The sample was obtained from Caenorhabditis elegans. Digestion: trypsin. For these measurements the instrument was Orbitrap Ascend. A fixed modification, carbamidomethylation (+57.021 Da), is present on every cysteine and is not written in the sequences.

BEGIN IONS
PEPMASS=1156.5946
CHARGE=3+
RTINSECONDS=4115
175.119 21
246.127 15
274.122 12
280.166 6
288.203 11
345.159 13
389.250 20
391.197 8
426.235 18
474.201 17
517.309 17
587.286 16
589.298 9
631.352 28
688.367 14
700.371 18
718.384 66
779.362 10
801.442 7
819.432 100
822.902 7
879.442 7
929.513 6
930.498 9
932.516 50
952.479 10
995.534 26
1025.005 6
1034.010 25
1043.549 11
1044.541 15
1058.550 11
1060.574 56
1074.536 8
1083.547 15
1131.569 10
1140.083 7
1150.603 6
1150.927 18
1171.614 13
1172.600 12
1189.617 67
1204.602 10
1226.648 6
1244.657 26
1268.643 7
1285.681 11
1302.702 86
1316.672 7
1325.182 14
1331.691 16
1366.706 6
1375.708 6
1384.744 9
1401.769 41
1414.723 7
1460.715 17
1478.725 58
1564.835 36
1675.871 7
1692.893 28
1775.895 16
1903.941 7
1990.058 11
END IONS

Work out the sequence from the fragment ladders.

Precursor neutral mass is 3466.762 Da (m/z 1156.5946, charge state 3+).

From a start of water plus a proton (19.018), the y ions read from the C-terminal end:
y1 175.119: +156.101 = R
y2 288.203: +113.084 = L/I
y3 389.250: +101.047 = T
y4 517.309: +128.059 = Q
y5 631.352: +114.043 = N
y6 718.384: +87.032 = S
y7 819.432: +101.048 = T
y8 932.516: +113.084 = L/I
y9 1060.574: +128.058 = Q
y10 1189.617: +129.043 = E
y11 1302.702: +113.085 = L/I
y12 1401.769: +99.067 = V
y13 1564.835: +163.066 = Y
y14 1692.893: +128.058 = Q
y 1990.058: +297.165 = a gap, not read here
Difference between MH+ and the last y ion: 1477.71 = a gap, not read here

b series | from N-terminus | start H+ (1.007):
b2 274.122: +273.115 = a gap (could be C(+57.02) + L/I, or S + W, in either order)
b3 345.159: +71.037 = A
b4 474.201: +129.042 = E
b5 587.286: +113.085 = L/I
b6 700.371: +113.085 = L/I
b8 929.513: +229.142 = a gap (could be K + T, in either order)
b9 1044.541: +115.028 = D
b10 1131.569: +87.028 = S
b11 1244.657: +113.088 = L/I
b12 1331.691: +87.034 = S
b13 1478.725: +147.034 = M(+15.99)
b 1775.895: +297.170 = a gap, not read here
b 1903.941: +128.046 = Q

What the steps support is [gap 273.115]AELL[gap 229.142]DSLSM[+15.9949][gap 297.170]QYVLEQLTSNQTLR; they leave the rest open. Read L as L or I.

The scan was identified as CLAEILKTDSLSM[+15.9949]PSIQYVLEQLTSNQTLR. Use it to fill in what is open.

273.115 = C[+57.0215]L (calculated 273.115)
229.142 = KT (calculated 229.143)
297.170 = PSI (calculated 297.169)
The peptide's calculated mass is 3466.769 Da.

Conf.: confident
Marked peaks: 819.432 = y7+, 1302.702 = y11+, 1189.617 = y10+, 718.384 = y6+, 1478.725 = b13+, 1060.574 = y9+, 932.516 = y8+, 1401.769 = y12+, 1564.835 = y13+, 631.352 = y5+, 1692.893 = y14+, 995.534 = y17++, 1244.657 = b11+, 1034.010 = b18++, 175.119 = y1+, 389.250 = y3+, 700.371 = b6+, 426.235 = PSIQ internal, 1150.927 = precursor-NH3+++, 474.201 = b4+, 517.309 = y4+, 1460.715 = b13-H2O+, 1775.895 = b16+, 587.286 = b5+, 1331.691 = b12+, 1083.547 = b19++, 1044.541 = b9+, 246.127 = a2+, 1325.182 = b23++, 688.367 = PSIQYV internal, 1171.614 = y10-H2O+, 345.159 = b3+, 274.122 = b2+, 1172.600 = y10-NH3+, 288.203 = y2+, 1285.681 = y11-NH3+, 1990.058 = y17+, 1043.549 = y9-NH3+, 952.479 = b17++, 1204.602 = b21++, 1131.569 = b10+, 589.298 = PSIQY internal, 1384.744 = y12-NH3+, 391.197 = QYV internal, 1074.536 = b19-H2O++, 1414.723 = b13-CH4SO+, 1903.941 = b17+, 1316.672 = b23-NH3++, 1675.871 = y14-NH3+, 1268.643 = b22++, 822.902 = b15-H2O++, 879.442 = b16-H2O++, 1140.083 = b20++, 1375.708 = b24++, 1150.603 = precursor-H2O+++, 1226.648 = b11-H2O+, 929.513 = b8+, 1366.706 = b24-H2O++, 1025.005 = b18-H2O++